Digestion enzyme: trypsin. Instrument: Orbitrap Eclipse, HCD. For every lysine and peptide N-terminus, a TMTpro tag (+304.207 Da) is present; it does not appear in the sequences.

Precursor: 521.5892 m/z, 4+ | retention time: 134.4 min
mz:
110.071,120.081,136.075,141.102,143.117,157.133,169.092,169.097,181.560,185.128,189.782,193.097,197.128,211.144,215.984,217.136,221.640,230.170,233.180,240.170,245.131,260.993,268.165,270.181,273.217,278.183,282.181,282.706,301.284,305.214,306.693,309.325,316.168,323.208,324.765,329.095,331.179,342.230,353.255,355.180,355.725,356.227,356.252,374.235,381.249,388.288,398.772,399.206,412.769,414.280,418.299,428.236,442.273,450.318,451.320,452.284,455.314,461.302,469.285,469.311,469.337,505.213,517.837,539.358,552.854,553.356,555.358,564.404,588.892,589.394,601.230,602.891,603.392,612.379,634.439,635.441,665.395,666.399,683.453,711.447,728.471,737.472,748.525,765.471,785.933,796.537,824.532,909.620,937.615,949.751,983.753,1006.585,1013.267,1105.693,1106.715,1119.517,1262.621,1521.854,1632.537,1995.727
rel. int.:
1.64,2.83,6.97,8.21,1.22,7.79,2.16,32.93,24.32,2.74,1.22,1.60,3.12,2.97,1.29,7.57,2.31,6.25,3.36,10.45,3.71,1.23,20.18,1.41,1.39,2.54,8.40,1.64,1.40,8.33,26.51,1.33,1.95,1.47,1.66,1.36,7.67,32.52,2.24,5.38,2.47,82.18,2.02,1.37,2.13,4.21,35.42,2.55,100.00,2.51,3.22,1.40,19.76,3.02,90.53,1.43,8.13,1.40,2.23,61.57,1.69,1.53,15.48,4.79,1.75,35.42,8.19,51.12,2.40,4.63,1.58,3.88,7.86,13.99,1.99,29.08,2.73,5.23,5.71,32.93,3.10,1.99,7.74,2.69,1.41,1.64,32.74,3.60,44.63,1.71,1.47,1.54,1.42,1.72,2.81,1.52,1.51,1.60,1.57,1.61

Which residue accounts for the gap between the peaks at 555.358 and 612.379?
Measured gap 57.021 versus residue mass 57.021: a match to glycine (G).

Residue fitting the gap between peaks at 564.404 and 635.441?
gap=71.037; residue=alanine (A); residue mass=71.037

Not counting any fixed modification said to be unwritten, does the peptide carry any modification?
No, nothing to report.

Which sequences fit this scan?
HLGVILPAVMLALK
Conf.: 0.99

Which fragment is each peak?
y1 (451.320); y2 (564.404); y2 2+ (282.706); y3 (635.441); y4 (748.525); b1 (442.273); b1 2+ (221.640); b2 (555.358); b2 2+ (278.183); b3 (612.379); b3 2+ (306.693); b4 (711.447); b4 2+ (356.227); b5 (824.532); b5 2+ (412.769); b6 (937.615); b6 2+ (469.311); b7 2+ (517.837); b8 2+ (553.356); b9 2+ (602.891); a1 (414.280); a4 (683.453); a5 (796.537); a6 (909.620); int PA-CO (141.102); int LA-CO (157.133); int PA (169.097); int LA (185.128); int LP (211.144); int ML-CO (217.136); int ML (245.131); int PAV (268.165); int LGV (270.181); int LPA (282.181); int MLA (316.168); int LPAV (381.249); int PAVM (399.206); imm H (110.071); whole tag (305.214)

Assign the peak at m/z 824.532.
Peak at m/z 824.532, assigned b5: the first 5 residues (HLGVI), charge 1+.

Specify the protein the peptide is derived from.
Stalled ribosome sensor GCN1 (GCN1, Q92616), residues 2108 to 2121.

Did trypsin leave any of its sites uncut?
It has none.

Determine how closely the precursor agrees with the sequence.
Taking 521.5885 as the calculated m/z, the error equals +1.4 ppm.